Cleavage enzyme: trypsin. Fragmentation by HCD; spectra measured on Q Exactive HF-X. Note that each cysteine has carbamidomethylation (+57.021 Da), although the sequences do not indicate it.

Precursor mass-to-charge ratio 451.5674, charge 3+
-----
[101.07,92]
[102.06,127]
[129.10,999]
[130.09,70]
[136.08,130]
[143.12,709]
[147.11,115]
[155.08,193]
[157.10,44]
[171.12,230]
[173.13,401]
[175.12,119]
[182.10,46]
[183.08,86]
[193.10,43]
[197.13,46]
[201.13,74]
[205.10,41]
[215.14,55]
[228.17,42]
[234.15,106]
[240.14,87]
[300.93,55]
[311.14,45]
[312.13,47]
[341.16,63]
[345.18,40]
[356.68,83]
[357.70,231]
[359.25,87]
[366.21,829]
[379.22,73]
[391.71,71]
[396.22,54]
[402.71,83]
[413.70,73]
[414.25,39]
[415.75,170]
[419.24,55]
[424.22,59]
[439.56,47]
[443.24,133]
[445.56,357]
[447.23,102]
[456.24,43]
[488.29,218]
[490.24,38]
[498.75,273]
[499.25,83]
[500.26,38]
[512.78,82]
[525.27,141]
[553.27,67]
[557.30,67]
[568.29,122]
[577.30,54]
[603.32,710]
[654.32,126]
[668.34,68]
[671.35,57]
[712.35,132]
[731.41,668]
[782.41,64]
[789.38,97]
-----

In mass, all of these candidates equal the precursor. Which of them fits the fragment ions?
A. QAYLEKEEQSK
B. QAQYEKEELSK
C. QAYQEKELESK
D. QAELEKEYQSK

D: QAELEKEYQSK. The b and y ions that match come to 3 for A, 3 for B, 4 for C and 9 for D.

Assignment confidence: 0.99
Peak identities:
mz,ion
147.11,y1
234.15,y2
525.27,y4
654.32,y5
782.41,y6
391.71,y6++
456.24,y7++
512.78,y8++
577.30,y9++
129.10,y1-H2O
130.09,y1-NH3
345.18,y3-NH3
447.23,y7-H2O++
568.29,y9-H2O++
182.10,b2-H2O
183.08,b2-NH3
311.14,b3-H2O
312.13,b3-NH3
424.22,b4-H2O
553.27,b5-H2O
101.07,a1
445.56,prec-H2O+++
102.06,imm(E)
136.08,imm(Y)